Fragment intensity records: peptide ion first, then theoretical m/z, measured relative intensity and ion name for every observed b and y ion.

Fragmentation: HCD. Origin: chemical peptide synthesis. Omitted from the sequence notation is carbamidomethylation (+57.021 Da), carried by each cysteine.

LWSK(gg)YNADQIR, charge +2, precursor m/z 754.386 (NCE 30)
175.119 130 y1
288.203 60 y2
300.171 370 b2
387.203 40 b3
416.262 200 y3
531.289 140 y4
561.289 130 y8++
602.326 190 y5
604.805 340 y9++
629.341 40 b4
697.844 240 y10++
716.369 579 y6
792.404 40 b5
879.432 999 y7
1121.570 260 y8
1208.602 959 y9

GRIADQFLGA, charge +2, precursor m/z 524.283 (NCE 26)
147.076 290 y2
260.160 110 y3
321.172 70 b6++
394.706 180 b7++
398.251 20 b4
407.229 20 y4
451.248 90 b8++
479.759 50 b9++
513.278 70 b5
641.337 310 b6
788.405 999 b7
901.489 420 b8
958.510 40 b9

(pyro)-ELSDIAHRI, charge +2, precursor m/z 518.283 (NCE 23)
225.123 50 b2
248.653 20 y4++
288.203 250 y2
305.195 320 y5++
312.155 50 b3
362.709 100 y6++
406.225 370 y7++
425.262 500 y3
427.182 519 b4
452.735 500 b8++
496.299 999 y4
540.266 210 b5
609.383 190 y5
611.304 70 b6
724.410 50 y6
748.362 110 b7
811.442 40 y7

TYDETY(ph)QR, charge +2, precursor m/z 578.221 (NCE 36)
175.119 150 y1
265.118 100 b2
303.178 50 y2
380.145 80 b3
546.207 140 y3
647.255 360 y4
776.297 160 y5
891.324 999 y6
1054.388 60 y7